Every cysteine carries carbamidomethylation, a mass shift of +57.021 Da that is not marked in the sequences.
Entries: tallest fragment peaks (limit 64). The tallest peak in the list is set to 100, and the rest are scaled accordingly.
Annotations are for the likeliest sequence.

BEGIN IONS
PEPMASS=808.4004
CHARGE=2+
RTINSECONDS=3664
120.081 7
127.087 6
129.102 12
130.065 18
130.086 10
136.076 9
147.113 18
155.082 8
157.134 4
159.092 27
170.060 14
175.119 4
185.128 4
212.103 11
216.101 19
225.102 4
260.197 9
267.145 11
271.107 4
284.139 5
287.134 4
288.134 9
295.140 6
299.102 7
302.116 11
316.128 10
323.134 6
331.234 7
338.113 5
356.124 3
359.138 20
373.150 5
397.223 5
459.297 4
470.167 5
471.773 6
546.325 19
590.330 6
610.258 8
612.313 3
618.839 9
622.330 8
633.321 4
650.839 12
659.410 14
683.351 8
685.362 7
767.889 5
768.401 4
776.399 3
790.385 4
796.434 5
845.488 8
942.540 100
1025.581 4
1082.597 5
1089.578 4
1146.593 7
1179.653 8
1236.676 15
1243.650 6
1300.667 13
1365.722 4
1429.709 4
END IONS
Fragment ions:
  147.113 y1 +K
  260.197 y2 +L
  331.234 y3 +A
  459.297 y4 +Q
  546.325 y5 +S
  659.410 y6 +L
  845.488 y7 +W
  942.540 y8 +P
  471.773 y8++
  1089.578 y9 +M[Oxidation]
  1146.593 y10 +G
  1243.650 y11 +P
  622.330 y11++
  1300.667 y12 +G
  650.839 y12++
  1429.709 y13 +E
  316.128 b2 +WE
  373.150 b3 +G
  129.102 y1-H2O
  130.086 y1-NH3
  1025.581 y9-CH4SO
  1082.597 y10-CH4SO
  1179.653 y11-CH4SO
  590.330 y11-CH4SO++
  1236.676 y12-CH4SO
  618.839 y12-CH4SO++
  1365.722 y13-CH4SO
  610.258 b6-CH4SO
  288.134 a2
  776.399 prec-CH4SO++
  127.087 GP-CO internal
  155.082 GP internal
  157.134 AL-CO internal
  185.128 AL internal
  212.103 GPG internal
  284.139 PW internal
  287.134 SQA internal
  302.116 PGM[Oxidation] internal
  359.138 GPGM[Oxidation] internal
  397.223 PWL internal
  612.313 PWLSQ internal
  683.351 PWLSQA internal
  159.092 imm(W)
Best hit: WEGPGM[Oxidation]PWLSQALK
Certainty: confident, 99%
Mods: oxidation on M6 | Molecular formula: C75H110N18O20S | Monoisotopic mass: 1614.7864 Da | Precursor mass error: -0.1 ppm | Share of listed intensity explained: 76% | Bonds covered: 13 of 13 | Neutral mass: 1614.786 Da

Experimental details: Conditions of this sample: organism: Metallosphaera javensis and Candidatus Micrarchaeota ARM-1; material: whole cells; treatment: co-culture with symbiont ARM-1. The proteins underwent trypsin digestion. The peptide ions were fragmented by HCD; the mass spectrometer was Orbitrap Exploris 480.